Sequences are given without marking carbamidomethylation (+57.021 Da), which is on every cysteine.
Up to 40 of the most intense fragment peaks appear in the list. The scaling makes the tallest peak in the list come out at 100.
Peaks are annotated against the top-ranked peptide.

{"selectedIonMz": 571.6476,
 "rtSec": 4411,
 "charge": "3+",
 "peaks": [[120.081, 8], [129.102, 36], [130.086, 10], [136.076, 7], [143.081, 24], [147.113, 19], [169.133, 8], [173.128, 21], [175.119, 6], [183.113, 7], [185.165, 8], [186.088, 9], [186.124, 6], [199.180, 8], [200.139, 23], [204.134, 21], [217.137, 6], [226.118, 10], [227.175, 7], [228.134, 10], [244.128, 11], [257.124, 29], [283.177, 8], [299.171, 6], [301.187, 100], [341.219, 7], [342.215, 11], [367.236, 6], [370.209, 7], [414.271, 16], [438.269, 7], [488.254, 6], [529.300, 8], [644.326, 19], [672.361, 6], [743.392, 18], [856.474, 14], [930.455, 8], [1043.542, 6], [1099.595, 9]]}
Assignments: {"147.11": "y1+ +K", "204.13": "y2+ +G", "301.19": "y3+ +P", "414.27": "y4+ +L", "529.30": "y5+ +D", "644.33": "y6+ +D", "743.39": "y7+ +V", "856.47": "y8+ +L", "1099.60": "y10+ +N(deam)K", "672.36": "y12++ +LM", "143.08": "b2+ +AA", "257.12": "b3+ +N", "370.21": "b4+ +L", "129.10": "y1-H2O+", "130.09": "y1-NH3+", "186.12": "y2-H2O+", "283.18": "y3-H2O+", "342.22": "a4+", "186.09": "int(AN)", "199.18": "int(LL-CO)", "200.14": "int(NL-CO)", "227.18": "int(LL)", "228.13": "int(NL)", "244.13": "int(N(deam)K)", "299.17": "int(ANL)", "341.22": "int(NLL)", "488.25": "int(LMN(deam)K)"}
Putative peptide: AANLLMN(deam)KLVDDLPGK
Probability correct: 98%
Calculated mass: 1711.9179 Da
Mass error: +1.8 ppm
Matched intensity: 81%
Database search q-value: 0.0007
From protein: glutamate dehydrogenase [NAD(P)(+)] (DPMN_024306, A0A9D4LPJ0)
Protein's organism: Dreissena polymorpha
Observed mass: 1711.921 Da
Residues the ladder does not order: L5-M6, N7-K8

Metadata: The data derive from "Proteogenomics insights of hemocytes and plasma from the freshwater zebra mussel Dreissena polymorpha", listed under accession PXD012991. Sample from Dreissena polymorpha. Protease used: trypsin. Data acquired on Q Exactive.